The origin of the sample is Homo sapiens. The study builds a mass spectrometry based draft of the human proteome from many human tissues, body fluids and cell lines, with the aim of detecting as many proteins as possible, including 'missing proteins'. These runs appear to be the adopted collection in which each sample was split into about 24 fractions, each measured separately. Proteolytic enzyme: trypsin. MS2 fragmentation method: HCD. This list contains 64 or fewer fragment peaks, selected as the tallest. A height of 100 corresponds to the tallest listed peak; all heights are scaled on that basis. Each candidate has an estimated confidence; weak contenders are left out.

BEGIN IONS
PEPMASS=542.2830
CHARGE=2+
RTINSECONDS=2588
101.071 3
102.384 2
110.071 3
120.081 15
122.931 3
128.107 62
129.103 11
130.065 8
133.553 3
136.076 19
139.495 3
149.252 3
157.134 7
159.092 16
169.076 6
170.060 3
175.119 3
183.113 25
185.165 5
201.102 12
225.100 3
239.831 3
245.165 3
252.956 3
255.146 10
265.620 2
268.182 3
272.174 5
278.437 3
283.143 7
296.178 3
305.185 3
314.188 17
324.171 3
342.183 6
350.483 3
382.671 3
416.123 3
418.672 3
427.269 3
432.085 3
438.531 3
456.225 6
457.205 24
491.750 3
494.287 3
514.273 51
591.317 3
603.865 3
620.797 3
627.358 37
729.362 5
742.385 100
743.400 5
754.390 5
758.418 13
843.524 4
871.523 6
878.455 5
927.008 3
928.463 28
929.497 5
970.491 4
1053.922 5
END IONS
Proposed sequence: (+42.01)-IWDIGGQPR
Reliability: 50%
Other contenders: (+42.01)-LWDIGGQPR - 50%
Fragment assignments (top candidate):
101.071	Imm-Q
128.107	a1
159.092	Imm-W
175.119	y1
255.146	y2-NH3
272.174	y2
283.143	GQP internal
324.171	b2-H2O
342.183	b2
456.225	y8-NH3 2+
457.205	b3
514.273	y5
627.358	y6
742.385	y7
928.463	y8